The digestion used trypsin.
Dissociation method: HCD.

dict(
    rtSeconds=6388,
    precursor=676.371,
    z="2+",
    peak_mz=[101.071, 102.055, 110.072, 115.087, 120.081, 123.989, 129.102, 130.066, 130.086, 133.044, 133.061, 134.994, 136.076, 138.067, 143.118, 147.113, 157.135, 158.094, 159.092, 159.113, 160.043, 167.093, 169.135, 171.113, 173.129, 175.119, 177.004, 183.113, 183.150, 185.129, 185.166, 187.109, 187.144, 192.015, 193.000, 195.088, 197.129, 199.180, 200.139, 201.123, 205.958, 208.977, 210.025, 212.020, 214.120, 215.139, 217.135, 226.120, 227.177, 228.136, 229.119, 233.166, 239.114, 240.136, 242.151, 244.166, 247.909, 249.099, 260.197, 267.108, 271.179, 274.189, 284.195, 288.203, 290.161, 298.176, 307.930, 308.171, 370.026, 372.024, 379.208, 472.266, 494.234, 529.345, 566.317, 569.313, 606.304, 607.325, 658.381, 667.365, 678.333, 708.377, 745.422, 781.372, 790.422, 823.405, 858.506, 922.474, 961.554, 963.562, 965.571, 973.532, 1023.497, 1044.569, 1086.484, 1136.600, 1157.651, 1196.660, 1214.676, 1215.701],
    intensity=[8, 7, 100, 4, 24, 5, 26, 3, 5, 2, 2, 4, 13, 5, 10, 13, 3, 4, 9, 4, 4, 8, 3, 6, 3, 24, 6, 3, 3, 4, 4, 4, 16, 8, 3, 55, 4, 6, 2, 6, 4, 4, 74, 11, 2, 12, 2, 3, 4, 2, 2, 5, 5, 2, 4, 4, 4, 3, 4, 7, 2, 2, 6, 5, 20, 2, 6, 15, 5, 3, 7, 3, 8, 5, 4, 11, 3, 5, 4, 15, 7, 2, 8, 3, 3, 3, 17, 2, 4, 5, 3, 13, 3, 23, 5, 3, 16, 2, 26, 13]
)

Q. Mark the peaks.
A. 101.071 [Q immonium] | 102.055 [E immonium] | 110.072 [H immonium] | 143.118 [int(GL-28)] | 157.135 [int(LA-28)] | 158.094 [y1-17] | 167.093 [a2] | 171.113 [int(GL)] | 173.129 [int(LS-28)] | 175.119 [y1] | 183.113 [int(LS-18)] | 185.129 [int(LA)] | 195.088 [b2] | 201.123 [int(LS)] | 229.119 [int(DL)] | 242.151 [int(LQ)] | 271.179 [y2-17] | 288.203 [y2] | 290.161 [b3-18] | 308.171 [b3] | 379.208 [b4] | 494.234 [b5] | 529.345 [y4] | 607.325 [b6] | 658.381 [y5] | 667.365 [p-18(2+)] | 745.422 [y6] | 858.506 [y7] | 973.532 [y8] | 1044.569 [y9] | 1157.651 [y10] | 1196.660 [y11-18] | 1214.676 [y11]

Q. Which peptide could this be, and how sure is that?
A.
1) HGLADLSELQLR (high, 99%)

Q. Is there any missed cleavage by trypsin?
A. No missed cleavages.

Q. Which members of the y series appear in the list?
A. y1, y2, y4, y5, y6, y7, y8, y9, y10 and y11.

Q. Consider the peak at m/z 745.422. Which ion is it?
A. That's y6 at m/z 745.422, in other words the last 6 residues (SELQLR), charge 1+.

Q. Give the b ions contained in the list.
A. b2, b3, b4, b5 and b6.